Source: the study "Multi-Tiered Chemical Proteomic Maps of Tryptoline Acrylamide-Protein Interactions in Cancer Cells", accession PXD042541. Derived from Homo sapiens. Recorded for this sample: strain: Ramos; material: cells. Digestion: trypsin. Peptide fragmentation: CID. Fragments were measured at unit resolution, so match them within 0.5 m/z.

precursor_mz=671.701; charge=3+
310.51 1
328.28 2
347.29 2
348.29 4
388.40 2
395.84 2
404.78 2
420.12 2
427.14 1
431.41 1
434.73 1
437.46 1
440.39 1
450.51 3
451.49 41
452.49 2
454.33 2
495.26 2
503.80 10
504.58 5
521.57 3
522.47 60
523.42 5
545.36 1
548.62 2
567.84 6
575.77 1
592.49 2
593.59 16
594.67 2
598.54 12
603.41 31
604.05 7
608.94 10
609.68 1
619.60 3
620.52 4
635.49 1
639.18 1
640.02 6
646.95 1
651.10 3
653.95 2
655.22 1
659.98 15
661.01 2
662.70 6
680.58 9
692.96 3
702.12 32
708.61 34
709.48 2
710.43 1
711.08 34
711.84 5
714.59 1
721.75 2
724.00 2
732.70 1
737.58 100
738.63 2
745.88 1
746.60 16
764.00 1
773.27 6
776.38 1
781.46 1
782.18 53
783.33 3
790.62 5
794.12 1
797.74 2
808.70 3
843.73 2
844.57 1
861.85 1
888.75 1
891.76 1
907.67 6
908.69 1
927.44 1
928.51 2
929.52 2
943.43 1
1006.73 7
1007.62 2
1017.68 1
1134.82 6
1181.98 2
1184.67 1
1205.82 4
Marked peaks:
451.49	y1
452.49	y1 isotope
503.80	b6^2+
522.47	y2
523.42	y2 isotope
592.49	a2
593.59	y3
594.67	y3 isotope
603.41	b8^2+
620.52	b2
680.58	y4
702.12	b10-H2O^2+
711.08	b10^2+
737.58	b11-H2O^2+
746.60	b11^2+
782.18	b12^2+
790.62	y5-H2O
808.70	y5
907.67	b5
908.69	b5 isotope
1006.73	b6
1134.82	b7
1205.82	b8
Best candidate: (+304.21)-WETGEVQAQSAAK(+304.21)
Posterior probability: 0.99
Close rivals: none found
Mods: a TMTpro tag on the N-terminus and a TMTpro tag on K13
Molecular formula: C76[13C]14H143N19[15N]4O28
Monoisotopic mass: 2012.0824 Da
Backbone bonds with an ion: 9 of 12
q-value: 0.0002
Precursor neutral mass: 2012.081 Da
Residues whose order the peaks leave open: W1-E2, T3-E5